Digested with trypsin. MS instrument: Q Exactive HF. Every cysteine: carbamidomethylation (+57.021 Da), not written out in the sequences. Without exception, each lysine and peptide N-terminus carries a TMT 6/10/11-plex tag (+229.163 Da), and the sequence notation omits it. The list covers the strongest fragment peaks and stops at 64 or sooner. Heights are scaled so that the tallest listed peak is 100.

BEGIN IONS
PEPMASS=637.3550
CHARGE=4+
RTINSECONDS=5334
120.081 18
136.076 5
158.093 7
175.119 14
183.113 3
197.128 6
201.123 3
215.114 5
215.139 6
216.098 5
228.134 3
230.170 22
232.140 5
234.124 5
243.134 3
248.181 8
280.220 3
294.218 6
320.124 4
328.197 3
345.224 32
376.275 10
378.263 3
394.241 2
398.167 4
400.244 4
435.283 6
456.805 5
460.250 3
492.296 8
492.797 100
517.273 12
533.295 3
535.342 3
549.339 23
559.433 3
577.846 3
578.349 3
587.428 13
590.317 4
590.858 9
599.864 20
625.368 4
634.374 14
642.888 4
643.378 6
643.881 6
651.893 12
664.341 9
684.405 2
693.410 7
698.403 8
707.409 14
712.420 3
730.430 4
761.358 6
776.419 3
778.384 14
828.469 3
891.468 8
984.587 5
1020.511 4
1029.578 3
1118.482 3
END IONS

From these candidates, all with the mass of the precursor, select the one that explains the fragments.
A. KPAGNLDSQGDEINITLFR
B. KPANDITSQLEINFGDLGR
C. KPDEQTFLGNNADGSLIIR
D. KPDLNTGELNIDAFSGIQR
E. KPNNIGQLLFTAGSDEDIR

B; KPANDITSQLEINFGDLGR.

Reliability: near certain
Assigned peaks: 175.12 [y1 +R]; 232.14 [y2 +G]; 345.22 [y3 +L]; 460.25 [y4 +D]; 517.27 [y5 +G]; 664.34 [y6 +F]; 778.38 [y7 +N]; 891.47 [y8 +I]; 1020.51 [y9 +E]; 587.43 [b1 +K]; 294.22 [b1++]; 378.26 [b3++ +PA]; 435.28 [b4++ +N]; 984.59 [b5 +D]; 492.80 [b5++]; 549.34 [b6++ +I]; 599.86 [b7++ +T]; 643.38 [b8++ +S]; 707.41 [b9++ +Q]; 828.47 [b11++ +LE]; 158.09 [y1-NH3]; 215.11 [y2-NH3]; 328.20 [y3-NH3]; 761.36 [y7-NH3]; 590.86 [b7-H2O++]; 634.37 [b8-H2O++]; 698.40 [b9-H2O++]; 559.43 [a1]; 197.13 [internal-IT-H2O]; 215.14 [internal-IT]; 216.10 [internal-SQ]; 228.13 [internal-IN]; 243.13 [internal-LE]; 320.12 [internal-FGD]; 398.17 [internal-PAND]; 120.08 [immonium F]; 230.17 [tag ion]; 643.88 [b8++ iso1]